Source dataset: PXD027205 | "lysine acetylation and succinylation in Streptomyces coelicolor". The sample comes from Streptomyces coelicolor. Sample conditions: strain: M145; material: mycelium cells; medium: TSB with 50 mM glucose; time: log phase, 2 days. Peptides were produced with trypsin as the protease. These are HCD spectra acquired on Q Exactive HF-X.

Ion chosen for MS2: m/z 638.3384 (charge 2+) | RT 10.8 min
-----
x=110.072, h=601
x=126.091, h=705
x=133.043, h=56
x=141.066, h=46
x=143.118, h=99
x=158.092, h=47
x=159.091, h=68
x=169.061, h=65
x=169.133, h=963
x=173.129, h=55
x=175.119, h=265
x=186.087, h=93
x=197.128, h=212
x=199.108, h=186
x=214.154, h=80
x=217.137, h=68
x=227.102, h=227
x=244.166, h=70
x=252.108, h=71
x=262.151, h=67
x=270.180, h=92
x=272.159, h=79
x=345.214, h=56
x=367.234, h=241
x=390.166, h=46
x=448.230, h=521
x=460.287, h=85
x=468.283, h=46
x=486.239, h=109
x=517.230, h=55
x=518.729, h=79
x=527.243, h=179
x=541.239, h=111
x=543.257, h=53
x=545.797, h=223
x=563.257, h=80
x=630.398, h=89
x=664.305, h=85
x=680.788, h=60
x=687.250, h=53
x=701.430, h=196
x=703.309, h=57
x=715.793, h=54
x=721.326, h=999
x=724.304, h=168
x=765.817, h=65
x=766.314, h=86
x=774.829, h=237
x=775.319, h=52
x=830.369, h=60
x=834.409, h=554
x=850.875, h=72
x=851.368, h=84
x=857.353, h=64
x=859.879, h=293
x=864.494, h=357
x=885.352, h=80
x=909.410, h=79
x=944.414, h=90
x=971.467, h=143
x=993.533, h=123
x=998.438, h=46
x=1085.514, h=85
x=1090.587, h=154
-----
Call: ANPEYAK(+42.01)SVVR [99%]
Monoisotopic mass: 1274.6619 Da
Error: +0.3 ppm
Matched intensity: 24%
Cleavages seen: 7 of 10
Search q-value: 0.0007
Source protein: (R)-citramalate synthase (cimA, O86511)
Precursor neutral mass: 1274.662 Da
Residues the ladder does not order: A1-N2, S8-V10
Interpreted peaks:
immonium K(ac)-17 126.09
immonium K(ac) 143.12
a(2) 158.09
b(2)-17 169.06
y(1) 175.12
b(2) 186.09
y(4) 460.29
y(9)^2+ 545.80
y(5) 630.40
y(6) 701.43
y(7) 864.49
y(8) 993.53
y(9) 1090.59